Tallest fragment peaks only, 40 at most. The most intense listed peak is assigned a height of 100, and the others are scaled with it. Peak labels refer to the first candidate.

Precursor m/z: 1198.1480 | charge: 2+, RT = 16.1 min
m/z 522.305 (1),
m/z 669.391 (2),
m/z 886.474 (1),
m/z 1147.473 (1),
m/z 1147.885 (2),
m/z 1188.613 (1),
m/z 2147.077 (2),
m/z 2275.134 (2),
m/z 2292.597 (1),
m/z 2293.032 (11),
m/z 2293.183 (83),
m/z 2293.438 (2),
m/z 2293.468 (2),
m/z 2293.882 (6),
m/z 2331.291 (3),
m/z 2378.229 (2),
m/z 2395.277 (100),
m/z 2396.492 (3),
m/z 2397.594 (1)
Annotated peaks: 669.391 [b6+] | 886.474 [y7+] | 2395.277 [precursor+]
Candidate sequences:
1) (cam)-LVSVVNPGNPSGAFIPKPM(ox)LER: less likely

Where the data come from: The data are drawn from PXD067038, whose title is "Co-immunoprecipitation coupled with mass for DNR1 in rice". The sample derives from Oryza sativa. Conditions of this sample: strain: Zhonghua 11; genotype: pAct::DNR1-Flag transgenic; treatment: anti-Flag co-immunoprecipitation of DNR1-Flag; extract: anti-Flag immunoprecipitate, gel band. Peptides were produced with trypsin as the protease. Acquired on autoflex with CID.